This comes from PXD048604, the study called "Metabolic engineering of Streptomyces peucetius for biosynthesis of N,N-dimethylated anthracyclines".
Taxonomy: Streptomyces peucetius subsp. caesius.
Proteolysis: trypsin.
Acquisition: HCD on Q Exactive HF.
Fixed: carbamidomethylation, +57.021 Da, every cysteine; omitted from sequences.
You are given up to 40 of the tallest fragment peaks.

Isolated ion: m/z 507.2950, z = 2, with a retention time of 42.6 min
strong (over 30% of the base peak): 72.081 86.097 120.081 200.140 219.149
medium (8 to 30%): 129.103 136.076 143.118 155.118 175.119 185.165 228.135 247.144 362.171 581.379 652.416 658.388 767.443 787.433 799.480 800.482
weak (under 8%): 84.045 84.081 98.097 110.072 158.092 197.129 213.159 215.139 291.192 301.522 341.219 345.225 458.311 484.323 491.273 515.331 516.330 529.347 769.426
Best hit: FVDAPPVLR, 99%
Chemical formula: C48H76N12O12; Calculated monoisotopic mass: 1012.5706 Da; Mass error: +4.8 ppm; Backbone bonds with an ion: 5 of 8; Residues whose order the peaks leave open: F1-V2, P6-L8
Identified fragments: 72.081 Imm-V | 86.097 Imm-L/I | 120.081 Imm-F | 158.092 y1-NH3 | 175.119 y1 | 185.165 VL-CO internal | 197.129 PV internal | 213.159 VL internal | 219.149 a2 | 247.144 b2 | 291.192 y5++ | 362.171 b3 | 484.323 y4 | 581.379 y5 | 652.416 y6 | 767.443 y7